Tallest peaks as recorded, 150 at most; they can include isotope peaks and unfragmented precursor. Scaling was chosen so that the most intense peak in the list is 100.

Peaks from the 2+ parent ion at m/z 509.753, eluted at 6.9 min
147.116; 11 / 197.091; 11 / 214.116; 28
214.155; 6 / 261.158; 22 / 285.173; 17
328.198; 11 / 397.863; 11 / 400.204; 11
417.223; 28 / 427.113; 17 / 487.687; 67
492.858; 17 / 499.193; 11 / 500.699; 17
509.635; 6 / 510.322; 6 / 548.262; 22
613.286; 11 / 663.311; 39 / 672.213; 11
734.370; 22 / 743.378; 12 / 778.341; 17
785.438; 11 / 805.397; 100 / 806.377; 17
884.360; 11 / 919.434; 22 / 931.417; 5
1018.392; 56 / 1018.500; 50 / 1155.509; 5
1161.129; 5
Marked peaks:
m/z 147.116: y1
m/z 197.091: b2-NH3
m/z 214.116: b2
m/z 261.158: y2
m/z 499.193: b5-NH3
m/z 663.311: y5
m/z 805.397: y7
m/z 919.434: y8
m/z 1018.500: precursor
Call: VNAAC[+57.0215]IENK
How sure: 98%
Other possibilities: -
Calculated monoisotopic mass: 1017.4913 Da | Matched intensity: 41% | Bonds covered: 5 of 8 | Order taken from the database: C5-E7

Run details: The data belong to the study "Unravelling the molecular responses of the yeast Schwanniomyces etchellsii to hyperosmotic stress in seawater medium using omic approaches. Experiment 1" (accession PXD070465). Sample conditions: organism: Schwanniomyces etchellsii; strain: CECT 11406; material: yeast cells. Digestion: trypsin. The mass spectrometer was TripleTOF 6600+.